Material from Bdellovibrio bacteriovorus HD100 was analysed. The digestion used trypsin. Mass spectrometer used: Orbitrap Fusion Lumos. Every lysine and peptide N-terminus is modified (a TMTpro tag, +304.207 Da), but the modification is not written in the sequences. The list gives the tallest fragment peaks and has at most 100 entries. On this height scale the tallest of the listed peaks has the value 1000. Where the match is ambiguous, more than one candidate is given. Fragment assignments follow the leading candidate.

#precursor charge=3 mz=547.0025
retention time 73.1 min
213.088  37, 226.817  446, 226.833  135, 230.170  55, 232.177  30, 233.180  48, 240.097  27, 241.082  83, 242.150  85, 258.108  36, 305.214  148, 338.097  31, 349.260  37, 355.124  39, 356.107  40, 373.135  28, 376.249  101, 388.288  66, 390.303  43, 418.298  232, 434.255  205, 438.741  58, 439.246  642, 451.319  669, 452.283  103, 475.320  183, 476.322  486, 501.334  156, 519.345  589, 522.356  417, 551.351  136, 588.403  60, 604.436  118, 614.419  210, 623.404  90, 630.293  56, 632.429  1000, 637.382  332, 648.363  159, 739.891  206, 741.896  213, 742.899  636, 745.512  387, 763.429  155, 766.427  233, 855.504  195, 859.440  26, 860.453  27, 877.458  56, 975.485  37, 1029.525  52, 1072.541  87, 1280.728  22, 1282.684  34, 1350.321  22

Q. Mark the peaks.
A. y1 +K 451.319, y2 +A 522.356, y3 +D 637.382, y4 +E 766.427, b1 +L 418.298, b2 +T 519.345, b3 +L 632.429, b4 +L 745.512, y5-NH3 877.458, y5-H2O^2 438.741, b2-H2O 501.334, b3-H2O 614.419, a1 390.303, a3 604.436, int QE-H2O 240.097, int LQ 242.150, int QE 258.108, int QED-H2O 355.124, int QED 373.135, tag ion 305.214

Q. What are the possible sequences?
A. LTLLQEDAK 99%

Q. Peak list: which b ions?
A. b1, b2, b3 and b4.

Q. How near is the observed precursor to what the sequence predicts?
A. The calculated m/z is 547.0022, so the error is +0.5 ppm.

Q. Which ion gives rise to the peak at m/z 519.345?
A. It is b2 at m/z 519.345: the first 2 residues (LT), charge 1+.